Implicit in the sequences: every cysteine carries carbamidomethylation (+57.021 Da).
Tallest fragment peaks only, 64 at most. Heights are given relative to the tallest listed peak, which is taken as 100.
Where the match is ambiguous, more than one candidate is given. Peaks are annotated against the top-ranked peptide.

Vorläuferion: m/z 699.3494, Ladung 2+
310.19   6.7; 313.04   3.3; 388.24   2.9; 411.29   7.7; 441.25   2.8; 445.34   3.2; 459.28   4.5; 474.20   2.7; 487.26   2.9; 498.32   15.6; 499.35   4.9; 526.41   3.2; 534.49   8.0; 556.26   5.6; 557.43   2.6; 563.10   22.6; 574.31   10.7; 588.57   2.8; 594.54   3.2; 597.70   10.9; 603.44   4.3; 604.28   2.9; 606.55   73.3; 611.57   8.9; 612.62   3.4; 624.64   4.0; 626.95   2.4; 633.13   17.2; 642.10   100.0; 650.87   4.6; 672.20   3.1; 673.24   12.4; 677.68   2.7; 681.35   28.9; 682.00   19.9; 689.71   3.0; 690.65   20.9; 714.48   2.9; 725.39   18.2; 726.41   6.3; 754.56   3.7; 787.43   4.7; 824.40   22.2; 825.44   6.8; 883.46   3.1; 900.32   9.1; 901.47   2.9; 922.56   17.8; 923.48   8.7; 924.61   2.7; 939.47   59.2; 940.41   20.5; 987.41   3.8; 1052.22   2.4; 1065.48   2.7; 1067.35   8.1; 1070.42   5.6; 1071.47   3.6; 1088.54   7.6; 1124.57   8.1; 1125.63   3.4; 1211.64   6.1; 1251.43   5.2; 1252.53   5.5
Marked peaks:
- 310.19: y2
- 313.04: b4-18
- 411.29: y3
- 441.25: b5-18
- 459.28: b5
- 498.32: y4
- 499.35: y4 isotope
- 534.49: y9^2
- 556.26: b6-18
- 557.43: b6-18 isotope
- 563.10: y10^2
- 574.31: b6
- 606.55: y11^2
- 611.57: y5
- 612.62: y5 isotope
- 633.13: y12-18^2
- 642.10: y12^2
- 673.24: b7
- 690.65: p-18^2
- 725.39: y6
- 726.41: y6 isotope
- 787.43: b8
- 824.40: y7
- 825.44: y7 isotope
- 883.46: b9-17
- 900.32: b9
- 901.47: b9 isotope
- 922.56: y8-17
- 923.48: y8-17 isotope
- 939.47: y8
- 940.41: y8 isotope
- 987.41: b10
- 1067.35: y9
- 1070.42: b11-18
- 1088.54: b11
- 1124.57: y10
- 1125.63: y10 isotope
- 1211.64: y11
Rank 1: DASGKDVNLSTYK
Reliability: 0.99
PTMs: none
Calculated monoisotopic mass: 1396.6834 Da
Backbone bonds with an ion: 11 of 12
Observed mass: 1396.684 Da
Residues whose order the peaks leave open: Y12-K13

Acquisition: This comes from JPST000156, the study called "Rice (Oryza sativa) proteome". Sample species: Oryza sativa. Experimental condition: material: undifferentiated cultured cells; extract: tryptic digest. Protease for the digest: trypsin. The instrument was LTQ Orbitrap. Low-resolution MS/MS; allow 0.5 m/z on fragment masses.